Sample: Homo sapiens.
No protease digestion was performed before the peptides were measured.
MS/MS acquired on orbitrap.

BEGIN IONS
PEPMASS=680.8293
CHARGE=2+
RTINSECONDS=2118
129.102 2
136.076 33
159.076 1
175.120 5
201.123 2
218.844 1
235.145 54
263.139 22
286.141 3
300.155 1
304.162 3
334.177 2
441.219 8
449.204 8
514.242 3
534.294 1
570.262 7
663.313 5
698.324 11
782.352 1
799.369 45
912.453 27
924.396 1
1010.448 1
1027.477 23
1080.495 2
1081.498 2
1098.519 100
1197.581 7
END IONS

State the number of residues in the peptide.
Length: 11 residues.

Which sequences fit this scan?
YVADITQEHER (0.99)

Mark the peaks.
136.076 imm(Y) | 175.120 y1 | 235.145 a2 | 263.139 b2 | 286.141 int. VAD | 300.155 int. ADI | 304.162 y2 | 334.177 b3 | 441.219 y3 | 449.204 b4 | 514.242 y8^2 | 570.262 y4 | 698.324 y5 | 782.352 y6-NH3 | 799.369 y6 | 912.453 y7 | 1010.448 y8-NH3 | 1027.477 y8 | 1080.495 y9-H2O | 1081.498 y9-NH3 | 1098.519 y9 | 1197.581 y10